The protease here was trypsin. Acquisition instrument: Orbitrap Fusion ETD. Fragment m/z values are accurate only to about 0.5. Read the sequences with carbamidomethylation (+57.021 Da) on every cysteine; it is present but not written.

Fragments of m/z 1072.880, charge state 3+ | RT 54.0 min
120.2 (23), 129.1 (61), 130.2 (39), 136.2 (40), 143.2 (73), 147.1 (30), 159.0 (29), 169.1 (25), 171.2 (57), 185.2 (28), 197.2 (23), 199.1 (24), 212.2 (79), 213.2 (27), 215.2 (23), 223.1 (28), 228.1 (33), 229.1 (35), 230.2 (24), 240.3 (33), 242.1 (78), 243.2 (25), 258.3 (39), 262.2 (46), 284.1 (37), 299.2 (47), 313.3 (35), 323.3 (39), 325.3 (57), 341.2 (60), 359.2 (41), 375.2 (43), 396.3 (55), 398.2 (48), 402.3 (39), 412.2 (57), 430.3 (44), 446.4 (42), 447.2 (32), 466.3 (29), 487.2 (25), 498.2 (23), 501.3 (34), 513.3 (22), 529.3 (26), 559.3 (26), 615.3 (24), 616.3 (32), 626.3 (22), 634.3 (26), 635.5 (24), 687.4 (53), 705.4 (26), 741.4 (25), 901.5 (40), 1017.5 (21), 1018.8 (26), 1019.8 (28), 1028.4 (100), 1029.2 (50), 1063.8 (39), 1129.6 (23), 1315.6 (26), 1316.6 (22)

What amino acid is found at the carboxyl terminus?
That is lysine (K).

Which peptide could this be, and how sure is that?
GLSTAVGDEGGFAPNLAGGTEDALDTIKLAVEK - 0.99

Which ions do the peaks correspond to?
y20++ = 1028.4 | a2 = 143.2 | y1-H2O = 129.1 | b4-H2O = 341.2 | b2 = 171.2 | y6 = 687.4 | b5 = 430.3 | y3 = 375.2 | y4 = 446.4 | b4 = 359.2 | y8 = 901.5 | y21++ = 1063.8 | b3 = 258.3 | y1 = 147.1 | y5 = 559.3 | y12 = 1315.6 | b6 = 529.3 | y10 = 1129.6 | Imm-F = 120.2 | y12 iso1 = 1316.6

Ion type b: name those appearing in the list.
b2, b3, b4, b5 and b6.

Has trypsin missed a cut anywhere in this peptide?
The count is 1, after K28.

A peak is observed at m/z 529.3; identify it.
m/z 529.3 = b6; the first 6 residues (GLSTAV), charge 1+.

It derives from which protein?
Enolase (eno, A0A1G5J9T9, Flavobacterium anhuiense), residues 196 to 228.